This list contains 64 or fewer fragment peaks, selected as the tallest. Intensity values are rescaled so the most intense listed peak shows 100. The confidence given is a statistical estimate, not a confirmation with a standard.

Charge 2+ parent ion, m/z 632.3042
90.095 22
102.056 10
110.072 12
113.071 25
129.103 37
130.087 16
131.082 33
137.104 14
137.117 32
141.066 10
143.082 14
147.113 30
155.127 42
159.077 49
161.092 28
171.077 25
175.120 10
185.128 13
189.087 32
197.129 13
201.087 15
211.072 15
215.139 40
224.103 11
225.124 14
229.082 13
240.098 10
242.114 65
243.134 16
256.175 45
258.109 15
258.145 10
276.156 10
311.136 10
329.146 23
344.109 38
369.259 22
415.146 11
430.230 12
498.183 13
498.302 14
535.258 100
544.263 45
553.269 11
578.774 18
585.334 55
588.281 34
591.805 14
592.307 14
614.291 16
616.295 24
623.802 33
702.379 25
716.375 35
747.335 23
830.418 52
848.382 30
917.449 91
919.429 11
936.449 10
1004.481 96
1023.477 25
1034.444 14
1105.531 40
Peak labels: y1 +K(+8) = 155.127, y2 +T = 256.175, y3 +I = 369.259, y4 +E = 498.302, y5 +S = 585.334, y6 +M = 716.375, y7 +N = 830.418, y8 +S = 917.449, y9 +S = 1004.481, y10 +T = 1105.531, y10(2+) = 553.269, b2 +AS = 159.077, y1-18 = 137.117, y10-18(2+) = 544.263, b2-18 = 141.066, b3-18 = 242.114, b4-18 = 329.146, a2 = 131.082, internal ST-28 = 161.092, internal ST-18 = 171.077, internal ST = 189.087, internal IT-18 = 197.129, internal IT = 215.139, internal EI-18 = 225.124, internal EI = 243.134, immonium E = 102.056
Proposed sequence: ASTSSNMSEITK(+8)
Estimated confidence: 99%
Lower-ranked matches: none found
Precursor error: +2.7 ppm
Intensity explained: 55%
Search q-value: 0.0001
Observed mass: 1262.594 Da

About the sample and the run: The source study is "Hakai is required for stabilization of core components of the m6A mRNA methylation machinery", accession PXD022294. The sample derives from Drosophila melanogaster. The sample: strain: S2R+; material: cells; silac mix: Hakai knockdown (heavy) vs lacZ control knockdown (light), forward. Protein digestion was performed with trypsin. Measured on Q Exactive Plus (HCD).